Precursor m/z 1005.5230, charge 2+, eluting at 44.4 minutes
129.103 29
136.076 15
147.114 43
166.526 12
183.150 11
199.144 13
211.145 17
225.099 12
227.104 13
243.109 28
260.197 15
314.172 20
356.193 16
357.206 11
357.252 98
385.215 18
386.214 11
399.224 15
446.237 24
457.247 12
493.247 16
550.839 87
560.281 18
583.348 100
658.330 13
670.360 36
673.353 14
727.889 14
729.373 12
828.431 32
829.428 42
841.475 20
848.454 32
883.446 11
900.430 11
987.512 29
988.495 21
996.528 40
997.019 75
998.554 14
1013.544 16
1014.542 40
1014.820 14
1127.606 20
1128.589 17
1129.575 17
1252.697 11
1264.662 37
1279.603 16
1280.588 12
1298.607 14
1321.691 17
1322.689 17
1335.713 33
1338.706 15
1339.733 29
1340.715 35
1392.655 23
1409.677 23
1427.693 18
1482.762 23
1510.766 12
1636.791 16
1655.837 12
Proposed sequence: QNITAFAHEQSSIPEPLK
Estimated confidence: 99%
Lower-ranked matches: none
Chemical formula: C89H140N24O29
Precursor error: +4.8 ppm
Bonds covered: 12 of 17
Protein: Large ribosomal subunit protein uL13m (MRPL23, Q12487)
Protein's organism: Saccharomyces cerevisiae
Order not shown by the fragments: Q1-N2, Q10-I13, P14-E15
Peak labels: 583.348: y_5, 357.252: y_3, 997.019: p-NH3++, 147.114: y_1, 996.528: p-H2O++, 1264.662: y_11, 1335.713: y_12, 129.103: y_1-H2O, 243.109: b_2, 1482.762: y_13, 1409.677: b_13-H2O, 1127.606: y_10, 1427.693: b_13, 211.145: internal IP, 356.193: b_3, 1636.791: b_15-NH3, 260.197: y_2, 998.554: y_9, 658.330: b_6-NH3, 227.104: internal PE, 457.247: b_4, 225.099: b_2-H2O, 883.446: b_8, 183.150: internal IP-CO

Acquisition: Species: Saccharomyces cerevisiae. The sample: material: mitochondria; genotype: fmp40 deletion; method: Orbitrap Exploris 480, DDA positive mode. The proteins underwent trypsin digestion. Peptide fragmentation: HCD.